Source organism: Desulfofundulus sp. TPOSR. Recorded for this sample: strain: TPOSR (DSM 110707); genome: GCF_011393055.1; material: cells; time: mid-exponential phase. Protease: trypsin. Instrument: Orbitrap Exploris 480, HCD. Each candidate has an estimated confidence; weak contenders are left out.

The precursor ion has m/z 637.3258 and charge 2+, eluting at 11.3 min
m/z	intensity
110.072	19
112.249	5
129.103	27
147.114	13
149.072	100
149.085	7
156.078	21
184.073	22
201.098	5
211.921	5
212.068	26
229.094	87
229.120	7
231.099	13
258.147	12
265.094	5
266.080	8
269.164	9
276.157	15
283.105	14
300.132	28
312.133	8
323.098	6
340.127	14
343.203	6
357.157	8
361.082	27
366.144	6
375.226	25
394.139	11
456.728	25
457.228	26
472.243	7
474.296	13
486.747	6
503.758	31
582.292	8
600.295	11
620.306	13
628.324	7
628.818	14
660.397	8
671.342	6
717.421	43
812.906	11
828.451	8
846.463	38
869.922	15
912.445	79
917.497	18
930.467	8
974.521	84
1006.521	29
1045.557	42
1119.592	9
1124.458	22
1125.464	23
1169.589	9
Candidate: NNAGAEGSVVVEK [near certain]
PTMs: none; Monoisotopic mass: 1272.6310 Da; Precursor error: +4.7 ppm; Matched intensity: 48%; Cleavages seen: 10 of 12; From protein: Chaperonin GroEL (groEL, A0A1M6E6S5); Residues: 455-467; Neutral mass: 1272.637 Da; Peptide ends: one end was not made by the enzyme; Residues whose order the peaks leave open: S8-V9
Peak labels: 129.103 y1-H2O | 147.114 y1 | 201.098 a2 | 212.068 b2-NH3 | 229.094 b2 | 229.120 internal-VE | 258.147 y2-H2O | 276.157 y2 | 283.105 b3-NH3 | 300.132 b3 | 340.127 b4-NH3 | 343.203 internal-GSVV | 357.157 b4 | 375.226 y3 | 474.296 y4 | 628.324 precursor-H2O(2+) | 628.818 precursor-NH3(2+) | 660.397 y6 | 717.421 y7 | 828.451 y8-H2O | 846.463 y8 | 917.497 y9 | 974.521 y10 | 1045.557 y11